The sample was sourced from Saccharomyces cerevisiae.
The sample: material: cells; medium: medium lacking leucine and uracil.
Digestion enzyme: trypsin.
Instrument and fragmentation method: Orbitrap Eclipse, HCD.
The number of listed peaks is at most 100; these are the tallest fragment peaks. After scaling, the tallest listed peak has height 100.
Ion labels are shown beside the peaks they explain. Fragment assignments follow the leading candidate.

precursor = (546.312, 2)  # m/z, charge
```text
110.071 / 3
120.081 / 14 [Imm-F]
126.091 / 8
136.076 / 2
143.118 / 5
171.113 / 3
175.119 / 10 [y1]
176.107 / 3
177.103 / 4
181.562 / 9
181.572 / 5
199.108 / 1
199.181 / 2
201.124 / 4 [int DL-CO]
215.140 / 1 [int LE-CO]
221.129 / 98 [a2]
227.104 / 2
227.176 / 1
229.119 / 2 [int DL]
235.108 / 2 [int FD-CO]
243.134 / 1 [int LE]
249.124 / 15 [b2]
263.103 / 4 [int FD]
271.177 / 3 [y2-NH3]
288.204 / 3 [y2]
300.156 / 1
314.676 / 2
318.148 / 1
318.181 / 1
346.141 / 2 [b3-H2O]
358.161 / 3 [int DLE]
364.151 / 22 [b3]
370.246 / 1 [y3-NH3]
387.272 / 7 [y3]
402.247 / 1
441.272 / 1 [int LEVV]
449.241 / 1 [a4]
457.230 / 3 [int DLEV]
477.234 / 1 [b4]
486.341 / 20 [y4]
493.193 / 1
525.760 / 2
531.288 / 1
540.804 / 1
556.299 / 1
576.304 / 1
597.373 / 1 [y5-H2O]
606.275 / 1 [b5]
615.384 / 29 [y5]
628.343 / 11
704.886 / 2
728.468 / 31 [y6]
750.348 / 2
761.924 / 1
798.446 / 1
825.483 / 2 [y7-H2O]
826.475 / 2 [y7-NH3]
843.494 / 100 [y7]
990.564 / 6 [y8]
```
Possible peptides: {"TFDLEVVLR": "99%"}
Modifications: none
Formula: C50H82N12O15
Calculated monoisotopic mass: 1090.6023 Da
Share of listed intensity explained: 83%
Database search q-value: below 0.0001
Protein match: FACT complex subunit POB3 (POB3, Q04636)
Location: 434-442
Protein's organism: Saccharomyces cerevisiae
Probably mixed in: AVEYLLM[+15.9949]GIPENLR, charge 3, m/z 545.29; its peaks: 171.11 -> b2, 300.16 -> b3, 402.25 -> y3, 531.29 -> y4, 576.30 -> b5, 628.34 -> y5, 798.45 -> y7